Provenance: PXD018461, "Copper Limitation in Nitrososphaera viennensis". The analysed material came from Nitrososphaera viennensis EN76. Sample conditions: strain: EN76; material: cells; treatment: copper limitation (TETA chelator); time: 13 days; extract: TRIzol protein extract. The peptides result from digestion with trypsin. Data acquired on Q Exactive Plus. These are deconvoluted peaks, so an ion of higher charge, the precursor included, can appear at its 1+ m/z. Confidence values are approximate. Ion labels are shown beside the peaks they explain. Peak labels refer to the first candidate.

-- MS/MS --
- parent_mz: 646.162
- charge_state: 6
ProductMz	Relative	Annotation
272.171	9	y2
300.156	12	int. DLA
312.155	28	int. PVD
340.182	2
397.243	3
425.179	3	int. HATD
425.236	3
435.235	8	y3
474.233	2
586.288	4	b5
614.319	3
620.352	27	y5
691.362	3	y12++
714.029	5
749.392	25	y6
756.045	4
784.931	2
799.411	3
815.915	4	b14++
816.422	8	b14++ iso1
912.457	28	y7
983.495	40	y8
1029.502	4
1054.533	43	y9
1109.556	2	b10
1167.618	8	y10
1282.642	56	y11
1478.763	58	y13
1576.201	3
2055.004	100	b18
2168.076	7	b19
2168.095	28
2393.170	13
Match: VSRNEPLPTDREHVHATDLPEPVDLAAYEGKYPR (probable)
Elemental formula: C170H263N49O55
Matched intensity: 87%
Backbone bonds with an ion: 16 of 33
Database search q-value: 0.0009
Protein match: Uncharacterized protein (NVIE_006130, A0A060HML3)
Position in protein: 74-107